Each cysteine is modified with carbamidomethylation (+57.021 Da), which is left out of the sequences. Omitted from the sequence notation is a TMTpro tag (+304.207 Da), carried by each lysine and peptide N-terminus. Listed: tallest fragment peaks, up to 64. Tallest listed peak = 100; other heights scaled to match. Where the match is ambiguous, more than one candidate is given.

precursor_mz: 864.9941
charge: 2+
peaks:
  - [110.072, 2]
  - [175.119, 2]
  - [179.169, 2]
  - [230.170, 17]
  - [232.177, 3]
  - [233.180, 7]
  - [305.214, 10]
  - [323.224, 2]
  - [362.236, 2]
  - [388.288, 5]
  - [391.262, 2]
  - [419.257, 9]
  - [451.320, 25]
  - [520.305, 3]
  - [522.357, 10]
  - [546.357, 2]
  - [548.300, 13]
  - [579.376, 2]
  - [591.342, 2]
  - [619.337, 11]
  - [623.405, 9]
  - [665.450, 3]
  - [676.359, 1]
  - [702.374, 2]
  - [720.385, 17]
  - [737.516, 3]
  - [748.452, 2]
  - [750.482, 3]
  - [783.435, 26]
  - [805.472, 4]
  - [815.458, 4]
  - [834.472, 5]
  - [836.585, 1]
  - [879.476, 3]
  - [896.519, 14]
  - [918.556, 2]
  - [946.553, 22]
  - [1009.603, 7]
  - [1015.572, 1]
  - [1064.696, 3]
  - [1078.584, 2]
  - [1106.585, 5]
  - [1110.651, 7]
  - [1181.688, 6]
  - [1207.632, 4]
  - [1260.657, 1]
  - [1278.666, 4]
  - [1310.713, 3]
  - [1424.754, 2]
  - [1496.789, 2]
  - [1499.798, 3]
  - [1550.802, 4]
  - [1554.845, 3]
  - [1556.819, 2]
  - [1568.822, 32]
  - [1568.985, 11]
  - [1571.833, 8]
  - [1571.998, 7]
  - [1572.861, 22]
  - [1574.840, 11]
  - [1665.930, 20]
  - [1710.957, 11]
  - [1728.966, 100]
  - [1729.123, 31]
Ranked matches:
1. NEATLICTAK | high
Chemical formula: C62[13C]14H131N15[15N]4O23S | Calculated mass: 1727.9737 Da | Error: -0.0 ppm | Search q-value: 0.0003 | Protein's organism: Python bivittatus | Neutral mass: 1727.974 Da
Annotation:
- 451.320: y_1
- 522.357: y_2
- 623.405: y_3
- 783.435: y_4
- 896.519: y_5
- 1009.603: y_6
- 1110.651: y_7
- 1181.688: y_8
- 591.342: y_8 2+
- 419.257: b_1
- 548.300: b_2
- 619.337: b_3
- 720.385: b_4
- 946.553: b_6
- 1106.585: b_7
- 1207.632: b_8
- 1278.666: b_9
- 702.374: b_4-H2O
- 815.458: b_5-H2O
- 1260.657: b_9-H2O
- 391.262: a_1
- 520.305: a_2
- 918.556: a_6
- 1078.584: a_7
- 305.214: tag ion

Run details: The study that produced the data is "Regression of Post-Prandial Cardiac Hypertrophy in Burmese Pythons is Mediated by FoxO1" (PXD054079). Species of origin: Python bivittatus. Recorded for this sample: material: heart ventricle tissue; mixed: pooled feeding timepoints (TMT multiplex). The peptides come from proteins digested with trypsin. Note that the instrument was Q Exactive HF-X. Note that fragments of known charge are reported as if singly charged.